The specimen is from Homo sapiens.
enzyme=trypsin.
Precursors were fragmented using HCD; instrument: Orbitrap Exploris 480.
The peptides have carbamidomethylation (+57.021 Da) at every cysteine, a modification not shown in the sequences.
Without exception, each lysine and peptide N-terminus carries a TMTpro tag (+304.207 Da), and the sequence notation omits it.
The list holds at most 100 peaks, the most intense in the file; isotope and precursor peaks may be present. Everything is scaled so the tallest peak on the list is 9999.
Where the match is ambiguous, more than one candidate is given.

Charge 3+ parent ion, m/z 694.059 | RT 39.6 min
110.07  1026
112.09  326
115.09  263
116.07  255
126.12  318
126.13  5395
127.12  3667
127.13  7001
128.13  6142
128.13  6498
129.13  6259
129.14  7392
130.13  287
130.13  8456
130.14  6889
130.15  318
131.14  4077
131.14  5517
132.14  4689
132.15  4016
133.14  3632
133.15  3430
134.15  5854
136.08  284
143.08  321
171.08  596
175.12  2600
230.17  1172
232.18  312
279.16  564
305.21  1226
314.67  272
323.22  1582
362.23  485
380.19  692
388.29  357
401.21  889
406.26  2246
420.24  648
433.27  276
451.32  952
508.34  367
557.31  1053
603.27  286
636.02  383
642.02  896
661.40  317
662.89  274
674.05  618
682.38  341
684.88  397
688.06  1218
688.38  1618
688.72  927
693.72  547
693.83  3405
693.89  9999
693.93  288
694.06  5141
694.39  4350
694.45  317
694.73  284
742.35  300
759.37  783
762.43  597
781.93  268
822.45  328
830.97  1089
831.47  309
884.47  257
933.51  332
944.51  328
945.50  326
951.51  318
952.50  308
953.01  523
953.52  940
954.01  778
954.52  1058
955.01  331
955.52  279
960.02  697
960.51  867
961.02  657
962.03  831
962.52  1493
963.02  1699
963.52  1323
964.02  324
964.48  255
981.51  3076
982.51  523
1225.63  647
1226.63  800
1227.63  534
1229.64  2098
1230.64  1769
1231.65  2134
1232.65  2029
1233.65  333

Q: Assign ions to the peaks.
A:
130.13,reporter ion
129.14,reporter ion
127.13,reporter ion
130.14,reporter ion
128.13,reporter ion
129.13,reporter ion
128.13,reporter ion
134.15,reporter ion
131.14,reporter ion
126.13,reporter ion
694.06,precursor^3
132.14,reporter ion
694.39,precursor^3 isotope
131.14,reporter ion
132.15,reporter ion
127.12,reporter ion
133.14,reporter ion
133.15,reporter ion
175.12,y1
688.38,precursor-H2O^3 isotope
305.21,whole tag
688.06,precursor-H2O^3
830.97,y12^2
557.31,y4
688.72,precursor-H2O^3 2nd isotope
401.21,y3
759.37,y6
380.19,y6^2
420.24,b1
762.43,b9^2
279.16,y4^2
822.45,y12-NH3^2
112.09,immonium R-NH3
126.12,reporter ion
130.15,reporter ion
661.40,b7^2
831.47,y12^2 isotope
742.35,y6-NH3
130.13,reporter ion
694.73,precursor^3 2nd isotope

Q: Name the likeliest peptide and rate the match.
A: DVGKVVDSDRPER
Reliability: 0.99
Also possible: none

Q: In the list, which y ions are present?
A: y1, y3, y4, y6 and y12.

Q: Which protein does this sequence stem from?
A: Cadherin-13 (CDH13, P55290), residues 158 to 170.

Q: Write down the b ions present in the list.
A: b1, b7 and b9.